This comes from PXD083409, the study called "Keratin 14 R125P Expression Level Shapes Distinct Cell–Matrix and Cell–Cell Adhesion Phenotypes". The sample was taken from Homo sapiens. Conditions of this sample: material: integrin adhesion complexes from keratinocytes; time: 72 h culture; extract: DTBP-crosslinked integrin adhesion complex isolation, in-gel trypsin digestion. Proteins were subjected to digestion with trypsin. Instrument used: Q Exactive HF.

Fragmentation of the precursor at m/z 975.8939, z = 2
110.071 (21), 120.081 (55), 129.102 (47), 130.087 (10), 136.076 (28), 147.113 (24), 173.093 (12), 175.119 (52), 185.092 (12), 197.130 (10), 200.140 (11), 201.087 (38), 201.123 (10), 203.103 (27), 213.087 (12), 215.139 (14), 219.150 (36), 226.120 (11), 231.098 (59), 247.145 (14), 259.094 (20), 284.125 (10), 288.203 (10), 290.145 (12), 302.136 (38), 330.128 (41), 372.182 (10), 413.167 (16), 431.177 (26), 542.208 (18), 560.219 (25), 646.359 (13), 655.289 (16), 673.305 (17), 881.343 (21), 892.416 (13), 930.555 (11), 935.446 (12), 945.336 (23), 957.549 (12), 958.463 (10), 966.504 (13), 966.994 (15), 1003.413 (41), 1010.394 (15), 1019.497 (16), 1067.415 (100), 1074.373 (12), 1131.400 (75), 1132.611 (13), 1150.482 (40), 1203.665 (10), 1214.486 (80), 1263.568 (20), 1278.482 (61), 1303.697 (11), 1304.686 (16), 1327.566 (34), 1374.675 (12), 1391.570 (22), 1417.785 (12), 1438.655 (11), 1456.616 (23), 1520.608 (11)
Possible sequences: {"TEAEELFGETM[Oxidation]EM[Oxidation]MDR": 0.45, "TEAEELFGETM[Oxidation]EMM[Oxidation]DR": 0.35, "TEAEELFGETMEM[Oxidation]M[Oxidation]DR": 0.20}
The peaks do not settle the modification site.
Protein match: Laminin subunit beta-3 (LAMB3, Q13751) | Protein positions: 1110-1125
Matched peaks (top candidate): [(120.081, "Imm-F"), (175.119, "y1"), (203.103, "a2"), (213.087, "b2-H2O"), (231.098, "b2"), (284.125, "b3-H2O"), (290.145, "y2"), (302.136, "b3"), (330.128, "internal-EAE"), (413.167, "b4-H2O"), (431.177, "b4"), (542.208, "b5-H2O"), (560.219, "b5"), (655.289, "b6-H2O"), (673.305, "b6"), (881.343, "y7-CH4SO"), (945.336, "y7"), (1010.394, "y8-CH4SO"), (1067.415, "y9-CH4SO"), (1131.400, "y9"), (1214.486, "y10-CH4SO"), (1278.482, "y10"), (1327.566, "y11-CH4SO"), (1391.570, "y11"), (1456.616, "y12-CH4SO"), (1520.608, "y12")]